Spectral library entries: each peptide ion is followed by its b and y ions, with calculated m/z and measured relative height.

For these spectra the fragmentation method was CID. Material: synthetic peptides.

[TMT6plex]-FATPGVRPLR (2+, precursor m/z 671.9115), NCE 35
349.2270	225	y6++
377.2386	400	b1
385.2558	524	y3
448.2757	500	b2
479.7872	999	b7++
483.7958	75	y9++
528.3136	50	b8++
541.3569	150	y4
549.3234	999	b3
584.8557	724	b9++
640.4253	500	y5
646.3762	175	b4
697.4468	25	y6
703.3976	125	b5
794.4995	724	y7
802.4661	200	b6
895.5472	200	y8
958.5671	549	b7
966.5844	300	y9
1168.7040	425	b9

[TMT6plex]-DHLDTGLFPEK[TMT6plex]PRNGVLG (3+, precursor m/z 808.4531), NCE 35
345.2133	220	y4
355.6872	44	b4++
406.2110	132	b5++
434.7217	338	b6++
459.2562	29	y5
482.2561	147	b2
491.2638	250	b7++
535.3376	250	y8++
564.7980	29	b8++
595.3401	88	b3
599.8589	73	y9++
613.3243	44	b9++
615.3573	73	y6
648.3853	397	y10++
677.8456	88	b10++
710.3671	470	b4
712.4100	441	y7
721.9195	455	y11++
778.4615	206	y12++
811.4147	29	b5
856.4746	147	b11++
857.4961	999	y14++
868.4362	118	b6
905.0010	44	b12++
915.0096	118	y15++
971.5516	88	y16++
981.5203	162	b7
983.0516	103	b13++
1040.0811	250	y17++
1068.5837	29	b15++
1069.6680	59	y8
1118.1179	59	b16++
1128.5887	132	b8
1174.6600	29	b17++
1198.7106	15	y9
1295.7633	279	y10
1354.6841	44	b10
1442.8317	44	y11

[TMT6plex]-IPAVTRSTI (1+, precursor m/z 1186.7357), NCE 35
343.2543	220	b1
440.3070	40	b2
476.2827	70	y4
511.3441	330	b3
577.3304	150	y5
610.4125	629	b4
676.3988	110	y6
711.4603	290	b5
747.4359	40	y7
844.4887	999	y8
867.5613	899	b6
954.5934	290	b7
1055.6411	559	b8

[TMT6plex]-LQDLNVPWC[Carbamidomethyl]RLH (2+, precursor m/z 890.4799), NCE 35
343.2543	170	b1
425.2619	19	y3
434.7160	38	y6++
471.3128	113	b2
585.2926	57	y4
586.3398	980	b3
655.3271	38	y10++
699.4238	132	b4
719.3564	75	y11++
756.4031	509	b10++
771.3719	57	y5
813.4668	923	b5
868.4247	999	y6
912.5352	509	b6
967.4930	113	y7
1009.5880	19	b7
1081.5360	132	y8
1194.6201	659	y9
1195.6672	509	b8
1309.6470	94	y10
1355.6979	19	b9
1437.7056	94	y11
1624.8831	132	b11

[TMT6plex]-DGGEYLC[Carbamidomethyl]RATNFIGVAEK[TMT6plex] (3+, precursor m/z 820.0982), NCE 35
345.1971	225	b1
366.7263	22	y5++
376.2757	438	y1
402.2186	34	b2
423.2683	22	y6++
459.2401	79	b3
496.8026	11	y7++
505.3183	180	y2
553.8240	22	y8++
576.3555	449	y3
588.2827	247	b4
590.7845	112	b8++
604.3478	45	y9++
626.3031	45	b9++
639.8664	34	y10++
675.4238	191	y4
676.8270	112	b10++
717.9169	112	y11++
732.4453	741	y5
733.8484	707	b11++
751.3460	191	b5
797.9323	999	y12++
807.3826	168	b12++
845.5294	225	y6
854.4743	79	y13++
863.9246	270	b13++
864.4301	382	b6
892.4354	573	b14++
936.0060	270	y14++
941.9696	460	b15++
977.4882	191	b16++
992.5978	303	y7
1000.5273	67	y15++
1024.4607	112	b7
1029.0380	112	y16++
1042.0094	337	b17++
1057.5487	932	y17++
1106.6407	202	y8
1180.5618	22	b8
1207.6884	112	y9
1251.5990	11	b9
1278.7255	79	y10
1352.6466	22	b10
1466.6896	11	b11
1613.7579	22	b12
1726.8420	22	b13
1882.9319	22	b15

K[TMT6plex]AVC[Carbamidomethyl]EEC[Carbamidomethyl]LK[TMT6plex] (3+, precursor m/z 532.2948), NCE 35
245.1835	10	y2++
325.1989	90	y3++
344.7043	60	b4++
376.2757	649	y1
389.7202	50	y4++
409.2256	80	b5++
429.3023	60	b2
454.2415	70	y5++
473.7469	350	b6++
489.3598	320	y2
528.3707	40	b3
553.7622	280	b7++
583.7910	40	y7++
610.3043	999	b8++
619.3096	40	y8++
649.3904	200	y3
688.4014	60	b4
778.4330	50	y4
817.4440	30	b5
907.4756	50	y5
946.4865	40	b6

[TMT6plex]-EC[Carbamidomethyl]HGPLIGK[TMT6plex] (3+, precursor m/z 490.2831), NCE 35
273.6943	20	y3++
328.6548	90	b3++
330.2363	20	y4++
357.1656	240	b4++
359.2128	60	b1
376.2757	190	y1
378.7627	250	y5++
405.6919	110	b5++
407.2734	190	y6++
433.2972	929	y2
462.2340	999	b6++
475.8029	210	y7++
518.7760	450	b7++
519.2435	200	b2
546.3813	529	y3
547.2867	220	b8++
555.8182	60	y8++
656.3024	539	b3
659.4653	90	y4
713.3239	190	b4
756.5181	70	y5
813.5396	40	y6